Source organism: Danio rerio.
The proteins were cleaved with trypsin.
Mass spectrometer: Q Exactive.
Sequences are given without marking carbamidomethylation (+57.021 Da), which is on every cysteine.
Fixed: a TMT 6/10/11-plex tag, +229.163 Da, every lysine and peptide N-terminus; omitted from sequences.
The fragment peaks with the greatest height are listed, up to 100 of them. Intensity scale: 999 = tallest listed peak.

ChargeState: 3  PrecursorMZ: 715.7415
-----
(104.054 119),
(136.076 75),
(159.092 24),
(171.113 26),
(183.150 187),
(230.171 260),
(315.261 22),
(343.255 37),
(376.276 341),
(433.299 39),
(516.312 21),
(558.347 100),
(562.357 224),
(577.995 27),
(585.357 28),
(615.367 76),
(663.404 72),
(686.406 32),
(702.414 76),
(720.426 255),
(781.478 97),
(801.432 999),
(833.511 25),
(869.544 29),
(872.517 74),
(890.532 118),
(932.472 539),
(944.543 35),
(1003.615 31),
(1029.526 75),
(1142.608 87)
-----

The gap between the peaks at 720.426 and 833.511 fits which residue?
Between the peaks lies a gap of 113.085, matching leucine or isoleucine (L/I), for which the residue mass is 113.084.

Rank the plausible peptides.
* LNTGADMPILGLGTWK (prob. 0.99)

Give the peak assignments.
801.432 → b6
932.472 → b7
376.276 → y1
230.171 → whole tag
720.426 → y4
562.357 → y2
104.054 → imm(M)
890.532 → y6
558.347 → b3
1142.608 → b9
702.414 → y4-18
615.367 → b4
1029.526 → b8
872.517 → y6-18
663.404 → y3
343.255 → b1
686.406 → b5
1003.615 → y7
171.113 → int. LG
833.511 → y5
159.092 → imm(W)
315.261 → a1

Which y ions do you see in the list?
y1, y2, y3, y4, y5, y6 and y7.